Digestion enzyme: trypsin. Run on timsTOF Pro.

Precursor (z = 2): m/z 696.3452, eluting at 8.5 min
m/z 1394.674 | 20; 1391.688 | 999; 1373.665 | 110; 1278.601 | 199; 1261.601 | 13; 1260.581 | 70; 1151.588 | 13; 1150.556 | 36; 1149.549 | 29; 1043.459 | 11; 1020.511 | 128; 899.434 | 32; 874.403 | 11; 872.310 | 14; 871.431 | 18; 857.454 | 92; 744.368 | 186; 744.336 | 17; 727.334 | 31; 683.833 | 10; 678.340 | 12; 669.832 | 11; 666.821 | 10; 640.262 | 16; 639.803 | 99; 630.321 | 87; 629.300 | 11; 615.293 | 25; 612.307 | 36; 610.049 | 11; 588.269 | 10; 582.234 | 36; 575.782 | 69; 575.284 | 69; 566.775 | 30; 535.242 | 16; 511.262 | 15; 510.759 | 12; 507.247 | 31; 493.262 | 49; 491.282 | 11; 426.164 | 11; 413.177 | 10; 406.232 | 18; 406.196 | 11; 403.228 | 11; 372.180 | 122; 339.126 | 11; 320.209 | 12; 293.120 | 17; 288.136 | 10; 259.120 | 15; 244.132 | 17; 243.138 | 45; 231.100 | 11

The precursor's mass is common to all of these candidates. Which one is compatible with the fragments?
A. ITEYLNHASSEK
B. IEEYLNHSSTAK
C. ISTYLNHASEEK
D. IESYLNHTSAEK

B - IEEYLNHSSTAK. Matched b and y ions by option: 4 for A, 15 for B, 2 for C and 5 for D.

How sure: firm, 99%
Peak assignments:
  406.232 y(4)
  493.262 y(5)
  630.321 y(6)
  744.368 y(7)
  857.454 y(8)
  1020.511 y(9)
  510.759 y(9)^2
  1149.549 y(10)
  575.284 y(10)^2
  1278.601 y(11)
  639.803 y(11)^2
  243.138 b(2)
  372.180 b(3)
  535.242 b(4)
  899.434 b(7)
  612.307 y(6)-H2O
  727.334 y(7)-NH3
  566.775 y(10)-NH3^2
  1260.581 y(11)-H2O
  507.247 a(4)
  871.431 a(7)
  1391.688 p
  406.196 internal EYL
  413.177 internal HSST
  511.262 y(9)^2 isotope
  575.782 y(10)^2 isotope
  1150.556 y(10) isotope